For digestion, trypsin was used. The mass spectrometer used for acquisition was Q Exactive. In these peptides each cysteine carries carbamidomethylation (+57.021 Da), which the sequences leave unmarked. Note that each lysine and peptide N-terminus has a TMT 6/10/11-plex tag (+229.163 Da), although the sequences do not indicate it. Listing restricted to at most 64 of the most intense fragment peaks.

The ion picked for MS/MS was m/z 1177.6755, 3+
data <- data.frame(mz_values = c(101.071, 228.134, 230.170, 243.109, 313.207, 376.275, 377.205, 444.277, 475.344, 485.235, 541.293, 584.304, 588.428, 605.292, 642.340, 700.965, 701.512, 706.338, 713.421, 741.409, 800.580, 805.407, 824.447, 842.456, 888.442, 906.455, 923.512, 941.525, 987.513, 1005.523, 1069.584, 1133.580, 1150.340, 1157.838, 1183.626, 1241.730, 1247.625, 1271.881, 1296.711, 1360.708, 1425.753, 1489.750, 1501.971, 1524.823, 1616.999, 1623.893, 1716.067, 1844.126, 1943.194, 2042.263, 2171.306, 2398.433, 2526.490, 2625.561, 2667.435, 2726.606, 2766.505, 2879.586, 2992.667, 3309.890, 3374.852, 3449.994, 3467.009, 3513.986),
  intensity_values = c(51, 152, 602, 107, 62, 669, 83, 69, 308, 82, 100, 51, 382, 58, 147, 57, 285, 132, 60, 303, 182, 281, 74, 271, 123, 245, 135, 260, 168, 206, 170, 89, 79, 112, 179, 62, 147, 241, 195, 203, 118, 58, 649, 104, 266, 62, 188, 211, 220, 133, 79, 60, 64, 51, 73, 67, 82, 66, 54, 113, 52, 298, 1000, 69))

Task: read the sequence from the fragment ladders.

From precursor m/z 1177.6755 and charge 3+, the neutral mass comes to 3530.005 Da.

y series, reading in from the C-terminus, initial value water plus a proton (19.018):
y1 376.275: +357.257 = K(+229.16)
y2 475.344: +99.069 = V
y3 588.428: +113.084 = L/I
y4 701.512: +113.084 = L/I
y5 800.580: +99.068 = V
y6 1157.838: +357.258 = K(+229.16)
y7 1271.881: +114.043 = N
y9 1501.971: +230.090 = maybe E + T, or M + V; order not shown
y10 1616.999: +115.028 = D
y11 1716.067: +99.068 = V
y12 1844.126: +128.059 = Q
y13 1943.194: +99.068 = V
y14 2042.263: +99.069 = V
y15 2171.306: +129.043 = E
y17 2398.433: +227.127 = maybe A + R, or L/I + N, or Q + V; order not shown
y18 2526.490: +128.057 = Q
y19 2625.561: +99.071 = V
y20 2726.606: +101.045 = T
Spacing between the final y ion and MH+: 804.41 = an open gap

b series (read from the N-terminus; start 1.007, a proton):
b1 377.205: +376.198 = M(+15.99) with the terminal +229.16
b 605.292: +228.087 = maybe M + P, or N + N; order not shown
b 706.338: +101.046 = T
b 805.407: +99.069 = V
b 906.455: +101.048 = T
b 1005.523: +99.068 = V
b 1133.580: +128.057 = Q
b 1247.625: +114.045 = N
b 1360.708: +113.083 = L/I
b 1489.750: +129.042 = E

Putting the steps together: M[Oxidation][gap 228.087]TVTVQNLEVVQVD[gap 230.090]NKVLLVK. This is not a full sequence. Each L may be isoleucine.

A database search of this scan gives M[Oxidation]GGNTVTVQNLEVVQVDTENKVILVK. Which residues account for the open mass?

The gap of 228.087 is GGN, calculated 228.086.
The gap of 230.090 is TE, calculated 230.090.
Calculated mass 3530.000 Da; observed 3530.005 Da.

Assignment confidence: very strong
Matched peaks: 376.275 (y1+), 475.344 (y2+), 588.428 (y3+), 701.512 (y4+), 800.580 (y5+), 1157.838 (y6+), 1271.881 (y7+), 700.965 (y8++), 1501.971 (y9+), 1616.999 (y10+), 1716.067 (y11+), 1844.126 (y12+), 1943.194 (y13+), 2042.263 (y14+), 2171.306 (y15+), 2398.433 (y17+), 2526.490 (y18+), 2625.561 (y19+), 2726.606 (y20+), 377.205 (b1+), 605.292 (b4+), 706.338 (b5+), 805.407 (b6+), 906.455 (b7+), 1005.523 (b8+), 1133.580 (b9+), 1247.625 (b10+), 1360.708 (b11+), 1489.750 (b12+), 541.293 (b4-CH4SO+), 642.340 (b5-CH4SO+), 741.409 (b6-CH4SO+), 842.456 (b7-CH4SO+), 888.442 (b7-H2O+), 941.525 (b8-CH4SO+), 987.513 (b8-H2O+), 1069.584 (b9-CH4SO+), 1183.626 (b10-CH4SO+), 1296.711 (b11-CH4SO+), 1425.753 (b12-CH4SO+), 1524.823 (b13-CH4SO+), 1623.893 (b14-CH4SO+), 2667.435 (b21-CH4SO+), 2766.505 (b22-CH4SO+), 2879.586 (b23-CH4SO+), 2992.667 (b24-CH4SO+), 228.134 (VQ internal), 243.109 (QN internal), 485.235 (QNLE internal), 101.071 (imm(Q)), 230.170 (intact tag)